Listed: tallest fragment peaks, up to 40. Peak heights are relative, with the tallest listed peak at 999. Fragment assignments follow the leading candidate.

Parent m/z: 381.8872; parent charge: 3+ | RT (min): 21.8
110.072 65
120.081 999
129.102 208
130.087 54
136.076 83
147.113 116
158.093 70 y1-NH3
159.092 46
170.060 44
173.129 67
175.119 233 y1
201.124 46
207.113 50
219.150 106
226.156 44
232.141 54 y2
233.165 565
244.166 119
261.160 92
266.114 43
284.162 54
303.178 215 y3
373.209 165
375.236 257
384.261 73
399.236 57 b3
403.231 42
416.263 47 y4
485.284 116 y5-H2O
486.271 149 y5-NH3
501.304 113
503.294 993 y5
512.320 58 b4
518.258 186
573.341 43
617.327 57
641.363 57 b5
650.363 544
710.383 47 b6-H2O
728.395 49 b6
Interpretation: LRELESLAGR (confident)
Formula: C48H86N16O16
Monoisotopic mass: 1142.6408 Da
Mass error: -0.9 ppm
Cleavages seen: 7 of 9
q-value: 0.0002
Neutral mass: 1142.640 Da
Residues whose order the peaks leave open: L1-E3

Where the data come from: Material from Arabidopsis thaliana was analysed. Recorded for this sample: material: whole seedlings; time: 11 days old. For digestion, trypsin was used. Mass spectrometer: Orbitrap Fusion Lumos. Fragmentation method: HCD.